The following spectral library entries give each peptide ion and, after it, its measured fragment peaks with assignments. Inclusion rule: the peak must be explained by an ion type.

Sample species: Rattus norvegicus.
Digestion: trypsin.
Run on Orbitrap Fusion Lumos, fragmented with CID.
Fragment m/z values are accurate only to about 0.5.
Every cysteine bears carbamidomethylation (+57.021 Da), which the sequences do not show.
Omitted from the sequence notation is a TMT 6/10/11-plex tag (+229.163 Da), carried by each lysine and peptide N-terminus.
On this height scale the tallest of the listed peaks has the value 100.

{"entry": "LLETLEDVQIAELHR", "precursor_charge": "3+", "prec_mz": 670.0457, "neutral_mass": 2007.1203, "mz": [312.22, 464.82, 483.33, 518.37, 522.24, 554.31, 562.83, 571.92, 585.42, 625.39, 627.05, 636.10, 664.08, 686.43, 692.55, 728.00, 738.39, 799.49, 849.42, 866.49, 917.67, 928.55, 1043.61, 1044.64, 1142.69, 1270.70], "intensity": [11, 19, 12, 11, 13, 35, 13, 40, 22, 100, 13, 12, 13, 30, 31, 13, 61, 36, 12, 59, 28, 26, 81, 12, 24, 16], "ion": ["y2", "b6²⁺", "y8²⁺", "y13³⁺", "b7²⁺", "y4", "b8-H2O²⁺", "b8²⁺", "b3", "y5", "b9-H2O²⁺", "b9²⁺", "precursor-H2O³⁺", "b4", "b10²⁺", "b11²⁺", "y6", "b5", "y7-NH3 or b13²⁺", "y7", "b14²⁺", "b6", "b7", "b7+i", "b8", "b9"]}
Assignment confidence: very strong, 99%

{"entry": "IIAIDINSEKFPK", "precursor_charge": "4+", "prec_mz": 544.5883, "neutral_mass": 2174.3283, "mz": [376.30, 473.32, 474.51, 499.44, 509.36, 526.35, 535.61, 620.31, 755.55, 778.57], "intensity": [100, 39, 7, 7, 6, 76, 45, 6, 7, 9], "ion": ["y1", "y2", "y2+i", "a3", "b3-H2O", "b8-H2O²⁺", "b8²⁺", "y3", "b5", "b10²⁺"]}
Assignment confidence: very strong, 99%